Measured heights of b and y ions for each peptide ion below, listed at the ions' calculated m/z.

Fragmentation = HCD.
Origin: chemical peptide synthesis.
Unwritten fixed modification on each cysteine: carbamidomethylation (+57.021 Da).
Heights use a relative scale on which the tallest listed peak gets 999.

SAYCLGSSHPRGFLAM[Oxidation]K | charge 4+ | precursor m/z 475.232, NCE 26
147.113/60 = y1|159.076/330 = b2|294.148/30 = y2|322.140/30 = b3|365.185/20 = y3|435.224/100 = y12^3|468.260/160 = y8^2|472.919/150 = y13^3|482.170/10 = b4|526.262/400 = y14^3
536.790/50 = y9^2|580.306/80 = y10^2|580.617/430 = y15^3|604.296/30 = y16^3|623.822/140 = y11^2|652.332/999 = y12^2|708.874/869 = y13^2|788.890/240 = y14^2|935.513/40 = y8

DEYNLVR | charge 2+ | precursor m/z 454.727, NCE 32
175.119/250 = y1|245.077/280 = b2|274.187/160 = y2|387.271/220 = y3|408.140/10 = b3|501.314/589 = y4|664.378/999 = y5|793.420/20 = y6

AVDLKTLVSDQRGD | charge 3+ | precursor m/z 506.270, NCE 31
134.045/20 = y1|171.113/310 = b2|286.140/120 = b3|339.146/60 = y6^2|347.167/80 = y3|371.229/40 = b7^2|388.680/10 = y7^2|399.224/70 = b4|475.226/539 = y4|527.319/40 = b5
559.794/220 = y10^2|590.253/230 = y5|616.336/200 = y11^2|628.366/100 = b6|673.849/779 = y12^2|677.285/999 = y6|741.451/200 = b7|776.353/310 = y7|840.519/40 = b8|889.437/160 = y8
990.485/330 = y9

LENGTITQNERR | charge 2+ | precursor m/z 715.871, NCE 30
175.119/300 = y1|243.134/200 = b2|331.220/400 = y2|594.808/999 = y10^2|1256.623/200 = b11

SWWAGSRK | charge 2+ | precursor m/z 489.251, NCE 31
147.113/10 = y1|274.119/460 = b2|352.696/150 = y6^2|445.735/40 = y7^2|447.267/280 = y4|460.198/50 = b3|518.305/599 = y5|704.384/999 = y6